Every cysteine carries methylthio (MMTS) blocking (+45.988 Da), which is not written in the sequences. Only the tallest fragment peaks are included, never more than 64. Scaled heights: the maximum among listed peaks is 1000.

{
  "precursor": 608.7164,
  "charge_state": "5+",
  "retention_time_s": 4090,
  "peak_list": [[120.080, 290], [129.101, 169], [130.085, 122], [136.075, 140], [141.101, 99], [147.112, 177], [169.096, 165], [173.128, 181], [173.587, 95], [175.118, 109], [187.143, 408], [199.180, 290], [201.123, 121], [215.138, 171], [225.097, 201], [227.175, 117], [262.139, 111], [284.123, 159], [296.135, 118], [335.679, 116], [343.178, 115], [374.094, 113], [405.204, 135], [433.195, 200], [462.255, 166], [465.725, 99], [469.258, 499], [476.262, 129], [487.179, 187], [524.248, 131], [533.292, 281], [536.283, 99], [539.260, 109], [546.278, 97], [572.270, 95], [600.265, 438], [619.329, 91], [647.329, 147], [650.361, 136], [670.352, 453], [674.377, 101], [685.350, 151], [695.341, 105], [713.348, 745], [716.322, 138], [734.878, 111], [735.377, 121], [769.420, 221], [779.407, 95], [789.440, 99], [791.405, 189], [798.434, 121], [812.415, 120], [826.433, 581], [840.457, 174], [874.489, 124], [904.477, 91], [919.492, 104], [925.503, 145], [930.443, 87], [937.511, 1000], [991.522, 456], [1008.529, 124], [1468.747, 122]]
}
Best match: LLSHCLLVTLASHHPADFTPAVHASLDK, 0.99
Mods: only the fixed ones; Calculated monoisotopic mass: 3038.5470 Da; Precursor error: -0.5 ppm; Bonds covered: 14 of 27; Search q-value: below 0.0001
Fragment assignments: 120.08 -> imm. F, 129.10 -> y1-H2O+, 130.09 -> y1-NH3+, 141.10 -> int(PA-CO), 147.11 -> y1+, 169.10 -> int(PA), 173.13 -> int(LS-CO), 187.14 -> int(TL-CO), 199.18 -> a2+, 201.12 -> int(LS), 215.14 -> int(TL), 225.10 -> int(SH), 227.18 -> b2+, 262.14 -> y2+, 284.12 -> int(PAD), 296.14 -> int(ASH), 335.68 -> y6++, 374.09 -> int(SHC), 433.20 -> int(ASHH), 462.26 -> y4+, 469.26 -> y9++, 476.26 -> int(PAVHA), 487.18 -> int(LSHC), 533.29 -> y5+, 572.27 -> a5+, 600.27 -> b5+, 670.35 -> y6+, 685.35 -> a6+, 695.34 -> b6-H2O+, 713.35 -> b6+, 734.88 -> y14++, 735.38 -> y14++ isotope, 769.42 -> y7+, 798.43 -> a7+, 826.43 -> b7+, 840.46 -> y8+, 919.49 -> y9-H2O+, 925.50 -> b8+, 937.51 -> y9+, 1008.53 -> b9-H2O+, 1468.75 -> y14+

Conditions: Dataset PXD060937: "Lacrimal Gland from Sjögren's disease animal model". Organism: Mus musculus. Sample details: material: lacrimal gland; strain: NOR/LtJ (NOD-derived); health: Sjögren's disease model (dry eye); time: 38 weeks of age; extract: urea lysate, S-Trap tryptic digest. Enzymatic digestion was performed using trypsin. MS2 spectra: HCD, acquired on Orbitrap Fusion ETD.